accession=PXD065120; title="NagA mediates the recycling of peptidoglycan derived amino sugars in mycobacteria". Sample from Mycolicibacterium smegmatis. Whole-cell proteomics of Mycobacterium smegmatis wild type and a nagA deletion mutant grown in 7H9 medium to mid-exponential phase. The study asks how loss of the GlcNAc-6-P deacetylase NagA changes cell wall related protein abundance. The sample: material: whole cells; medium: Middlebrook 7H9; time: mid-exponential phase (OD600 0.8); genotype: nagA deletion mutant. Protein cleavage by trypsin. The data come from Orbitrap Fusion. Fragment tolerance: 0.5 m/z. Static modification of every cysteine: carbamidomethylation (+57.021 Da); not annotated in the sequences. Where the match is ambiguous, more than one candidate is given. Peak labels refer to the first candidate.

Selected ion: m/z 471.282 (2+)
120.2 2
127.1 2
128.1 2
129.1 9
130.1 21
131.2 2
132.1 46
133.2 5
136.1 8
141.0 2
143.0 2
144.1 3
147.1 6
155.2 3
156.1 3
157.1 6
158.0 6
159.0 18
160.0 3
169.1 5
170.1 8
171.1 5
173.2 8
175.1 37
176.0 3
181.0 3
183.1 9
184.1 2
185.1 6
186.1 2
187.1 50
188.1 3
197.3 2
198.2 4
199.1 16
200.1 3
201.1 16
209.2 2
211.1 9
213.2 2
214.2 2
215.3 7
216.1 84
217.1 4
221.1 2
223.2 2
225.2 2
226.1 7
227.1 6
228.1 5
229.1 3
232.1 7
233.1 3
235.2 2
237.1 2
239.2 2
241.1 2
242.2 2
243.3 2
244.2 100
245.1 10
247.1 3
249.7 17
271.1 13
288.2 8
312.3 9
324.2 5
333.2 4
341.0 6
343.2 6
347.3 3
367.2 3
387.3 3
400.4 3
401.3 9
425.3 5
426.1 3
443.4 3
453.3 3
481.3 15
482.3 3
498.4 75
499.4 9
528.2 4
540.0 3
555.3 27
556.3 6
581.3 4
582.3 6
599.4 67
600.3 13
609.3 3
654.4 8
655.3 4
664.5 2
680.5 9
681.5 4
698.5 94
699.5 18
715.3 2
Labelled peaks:
mz,ion
159.0,imm W
175.1,y1
216.1,a2
226.1,b2-H2O
244.2,b2
249.7,y4²⁺
288.2,y2
343.2,b3
401.3,y3
481.3,y4-NH3
482.3,y4-NH3+i
498.4,y4
499.4,y4+i
599.4,y5
600.3,y5+i
654.4,b6
655.3,b6+i
680.5,y6-H2O
698.5,y6
699.5,y6+i
Best candidate: GWVTPILR, 0.99
Mods: none
Calculated monoisotopic mass: 940.5494 Da
Explained intensity: 56%
Bonds covered: 6 of 7
Protein match: FAD dependent oxidoreductase (MSMEI_0621, I7FWQ6)
Location: 435-442
Measured neutral mass: 940.549 Da
Order not shown by the fragments: G1-W2